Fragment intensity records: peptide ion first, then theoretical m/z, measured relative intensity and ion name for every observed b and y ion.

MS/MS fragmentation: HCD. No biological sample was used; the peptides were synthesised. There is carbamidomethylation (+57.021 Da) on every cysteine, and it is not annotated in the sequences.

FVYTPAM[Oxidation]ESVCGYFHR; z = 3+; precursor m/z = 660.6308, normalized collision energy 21
867.374 / 100.00 (y14++)
735.319 / 58.01 (y12++)
247.144 / 37.99 (b2)
785.842 / 28.00 (y13++)
410.207 / 6.00 (b3)
511.255 / 5.00 (b4)
839.362 / 4.00 (y6)
916.908 / 3.00 (y15++)
175.119 / 2.00 (y1)
459.246 / 2.00 (y3)
679.331 / 2.00 (y5)
312.178 / 1.00 (y2)
420.185 / 1.00 (y6++)

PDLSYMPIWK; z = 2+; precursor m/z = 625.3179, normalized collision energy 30
213.087 / 100.00 (b2)
543.329 / 62.99 (y4)
924.465 / 50.98 (y7)
1037.549 / 38.99 (y8)
333.192 / 37.01 (y2)
1152.576 / 32.01 (y9)
326.171 / 28.00 (b3)
837.433 / 26.00 (y6)
674.369 / 23.00 (y5)
147.113 / 14.00 (y1)
413.203 / 10.00 (b4)
707.307 / 10.00 (b6)
576.266 / 3.00 (b5)
917.444 / 3.00 (b8)

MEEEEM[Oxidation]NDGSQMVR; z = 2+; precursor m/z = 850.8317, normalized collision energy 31
261.090 / 100.00 (b2)
1053.445 / 64.99 (y9)
677.340 / 54.98 (y6)
390.133 / 47.00 (b3)
1182.488 / 41.99 (y10)
906.410 / 38.99 (y8)
175.119 / 33.01 (y1)
519.176 / 27.00 (b4)
1311.530 / 25.00 (y11)
792.367 / 24.00 (y7)
274.187 / 21.00 (y2)
405.228 / 16.00 (y3)
1440.573 / 16.00 (y12)
648.218 / 13.00 (b5)
533.286 / 11.00 (y4)
620.318 / 9.00 (y5)

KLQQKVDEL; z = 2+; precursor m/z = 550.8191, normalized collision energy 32
420.751 / 100.00 (b7++)
840.494 / 100.00 (b7)
485.272 / 75.00 (b8++)
132.102 / 66.67 (y1)
603.335 / 66.67 (y5)
725.467 / 58.33 (b6)
859.452 / 58.33 (y7)
972.536 / 58.33 (y8)
370.245 / 41.67 (b3)
626.398 / 41.67 (b5)
242.186 / 33.33 (b2)
498.303 / 33.33 (b4)
731.393 / 33.33 (y6)
261.145 / 25.00 (y2)
376.171 / 25.00 (y3)
363.237 / 16.67 (b6++)
969.536 / 16.67 (b8)

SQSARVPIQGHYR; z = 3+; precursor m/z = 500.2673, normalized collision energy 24
642.352 / 100.00 (y11++)
216.098 / 17.00 (b2)
660.321 / 12.00 (y5)
532.263 / 11.00 (y4)
598.836 / 10.00 (y10++)
363.698 / 5.00 (b7++)
629.337 / 5.00 (b6)
839.473 / 4.00 (b8)
435.733 / 3.00 (y7++)
484.270 / 3.00 (b9++)
315.172 / 2.00 (b6++)
330.664 / 2.00 (y5++)
420.240 / 2.00 (b8++)
475.241 / 2.00 (y3)
870.458 / 2.00 (y7)
303.130 / 1.00 (b3)
563.317 / 1.00 (y9++)
773.405 / 1.00 (y6)